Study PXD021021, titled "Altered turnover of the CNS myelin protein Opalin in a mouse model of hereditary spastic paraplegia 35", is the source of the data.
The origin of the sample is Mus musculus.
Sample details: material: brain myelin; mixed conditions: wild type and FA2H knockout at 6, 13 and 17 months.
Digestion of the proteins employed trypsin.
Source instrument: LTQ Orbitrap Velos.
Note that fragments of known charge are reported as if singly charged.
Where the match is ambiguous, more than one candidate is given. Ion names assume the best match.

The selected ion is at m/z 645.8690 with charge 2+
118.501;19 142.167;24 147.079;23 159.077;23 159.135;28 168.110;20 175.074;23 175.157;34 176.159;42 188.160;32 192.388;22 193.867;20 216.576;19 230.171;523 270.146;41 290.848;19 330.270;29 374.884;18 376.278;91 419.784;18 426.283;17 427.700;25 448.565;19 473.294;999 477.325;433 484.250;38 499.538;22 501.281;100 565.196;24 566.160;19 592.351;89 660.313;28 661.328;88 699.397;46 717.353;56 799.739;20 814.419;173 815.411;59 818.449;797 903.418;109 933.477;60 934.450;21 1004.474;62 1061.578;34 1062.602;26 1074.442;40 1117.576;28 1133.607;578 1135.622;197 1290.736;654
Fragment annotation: 376.28 y1, 477.33 y2, 592.35 y3, 818.45 y5, 933.48 y6, 473.29 b2, 699.40 b4, 814.42 b5, 330.27 a1, 1290.74 precursor, 230.17 whole tag
Peptide: K[TMT6plex]DPEDTK[TMT6plex]
Confidence: 55%
Neutral mass: 1289.723 Da